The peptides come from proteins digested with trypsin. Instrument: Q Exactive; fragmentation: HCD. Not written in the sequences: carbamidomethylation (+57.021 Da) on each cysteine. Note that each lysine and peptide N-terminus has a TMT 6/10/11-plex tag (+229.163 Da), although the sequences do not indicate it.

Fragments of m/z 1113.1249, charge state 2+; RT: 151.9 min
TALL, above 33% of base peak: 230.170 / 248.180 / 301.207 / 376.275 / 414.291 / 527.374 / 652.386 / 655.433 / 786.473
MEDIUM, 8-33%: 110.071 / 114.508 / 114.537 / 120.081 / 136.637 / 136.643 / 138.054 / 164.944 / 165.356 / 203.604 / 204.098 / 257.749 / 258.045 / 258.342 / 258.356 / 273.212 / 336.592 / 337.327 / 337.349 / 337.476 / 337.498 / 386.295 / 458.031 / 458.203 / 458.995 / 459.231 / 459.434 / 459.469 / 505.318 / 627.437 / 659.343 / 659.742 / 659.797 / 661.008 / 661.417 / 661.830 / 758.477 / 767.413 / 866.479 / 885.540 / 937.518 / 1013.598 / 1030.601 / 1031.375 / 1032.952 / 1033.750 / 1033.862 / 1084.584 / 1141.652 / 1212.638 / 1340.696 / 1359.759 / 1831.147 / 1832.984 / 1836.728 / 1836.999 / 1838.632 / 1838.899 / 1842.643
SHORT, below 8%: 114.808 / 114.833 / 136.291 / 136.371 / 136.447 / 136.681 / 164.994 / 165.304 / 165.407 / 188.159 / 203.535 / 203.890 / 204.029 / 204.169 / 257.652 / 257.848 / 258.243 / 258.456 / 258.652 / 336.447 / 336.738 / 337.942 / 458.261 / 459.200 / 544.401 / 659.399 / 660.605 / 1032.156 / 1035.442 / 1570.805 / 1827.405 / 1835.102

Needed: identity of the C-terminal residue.
Lysine (K)

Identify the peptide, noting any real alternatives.
ALLQMVQQFAVDFEK
Certainty: very strong
Other contenders: n/a

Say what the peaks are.
ion	m/z
y1	376.275
y2	505.318
y3	652.386
y4	767.413
y5	866.479
y6	937.518
y7	1084.584
y8	1212.638
y9	1340.696
y11	1570.805
b1	301.207
b2	414.291
b3	527.374
b4	655.433
b5	786.473
b6	885.540
b7	1013.598
b8	1141.652
b10	1359.759
a1	273.212
a2	386.295
a4	627.437
a5	758.477
imm(F)	120.081
whole tag	230.170